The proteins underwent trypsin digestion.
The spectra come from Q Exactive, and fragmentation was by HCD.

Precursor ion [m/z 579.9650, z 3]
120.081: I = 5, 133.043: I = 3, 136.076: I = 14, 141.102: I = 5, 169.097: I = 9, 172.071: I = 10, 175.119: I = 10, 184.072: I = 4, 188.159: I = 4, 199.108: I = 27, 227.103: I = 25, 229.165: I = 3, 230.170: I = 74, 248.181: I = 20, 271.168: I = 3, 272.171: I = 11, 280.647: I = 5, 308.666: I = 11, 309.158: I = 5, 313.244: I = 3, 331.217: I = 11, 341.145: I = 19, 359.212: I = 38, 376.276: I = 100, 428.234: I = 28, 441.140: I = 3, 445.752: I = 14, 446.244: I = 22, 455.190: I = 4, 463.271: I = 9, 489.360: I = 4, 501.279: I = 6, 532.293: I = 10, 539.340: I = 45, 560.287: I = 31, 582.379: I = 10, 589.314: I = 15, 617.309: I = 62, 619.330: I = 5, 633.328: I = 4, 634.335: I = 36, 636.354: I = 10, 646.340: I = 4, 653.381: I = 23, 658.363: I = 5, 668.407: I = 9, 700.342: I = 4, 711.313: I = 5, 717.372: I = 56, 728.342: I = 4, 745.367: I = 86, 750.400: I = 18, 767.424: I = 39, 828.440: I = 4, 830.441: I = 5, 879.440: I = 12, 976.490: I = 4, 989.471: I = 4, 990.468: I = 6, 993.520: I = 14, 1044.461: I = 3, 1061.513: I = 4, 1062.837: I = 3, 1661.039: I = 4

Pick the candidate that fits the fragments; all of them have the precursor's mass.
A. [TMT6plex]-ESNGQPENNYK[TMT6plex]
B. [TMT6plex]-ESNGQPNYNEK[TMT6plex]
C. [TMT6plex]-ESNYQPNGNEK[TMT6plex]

A

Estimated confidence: 0.99
Ion assignments: [(376.28, "y1"), (745.37, "b5"), (230.17, "whole tag"), (617.31, "b4"), (717.37, "a5"), (539.34, "y2"), (767.42, "y4"), (359.21, "b1"), (560.29, "b3"), (428.23, "b2-H2O"), (199.11, "int. PE-CO"), (227.10, "int. PE"), (653.38, "y3"), (446.24, "b2"), (341.15, "int. PEN"), (750.40, "y4-NH3"), (589.31, "a4"), (993.52, "y6"), (136.08, "imm. Y"), (879.44, "y5-NH3"), (331.22, "a1"), (532.29, "a3"), (636.35, "y3-NH3"), (172.07, "int. NG"), (728.34, "b5-NH3"), (976.49, "y6-NH3"), (455.19, "int. PENN")]